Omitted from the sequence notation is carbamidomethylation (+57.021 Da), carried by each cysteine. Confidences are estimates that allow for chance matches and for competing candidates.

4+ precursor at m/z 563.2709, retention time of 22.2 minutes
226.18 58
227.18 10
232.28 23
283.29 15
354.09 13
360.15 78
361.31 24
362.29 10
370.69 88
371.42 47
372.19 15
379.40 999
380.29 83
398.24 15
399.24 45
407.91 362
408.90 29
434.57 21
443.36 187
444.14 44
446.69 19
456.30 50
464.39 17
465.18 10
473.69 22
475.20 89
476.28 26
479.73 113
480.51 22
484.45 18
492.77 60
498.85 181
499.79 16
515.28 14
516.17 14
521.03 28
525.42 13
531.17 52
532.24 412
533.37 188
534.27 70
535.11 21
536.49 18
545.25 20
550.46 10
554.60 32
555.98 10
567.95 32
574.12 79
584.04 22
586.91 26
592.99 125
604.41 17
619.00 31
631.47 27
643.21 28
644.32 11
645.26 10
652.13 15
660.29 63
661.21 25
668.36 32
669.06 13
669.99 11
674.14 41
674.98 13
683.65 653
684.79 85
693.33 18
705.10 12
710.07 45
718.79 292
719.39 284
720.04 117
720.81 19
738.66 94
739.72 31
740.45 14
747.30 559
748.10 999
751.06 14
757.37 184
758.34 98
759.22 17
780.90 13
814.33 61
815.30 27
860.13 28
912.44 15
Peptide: no confident match

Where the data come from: Sampled organism(s): Mus musculus. Sample details: treatment: pulsed SILAC heavy lysine diet. Enzyme: trypsin. The fragments were produced by CID. Fragment masses are of low resolution, good to about 0.5 m/z.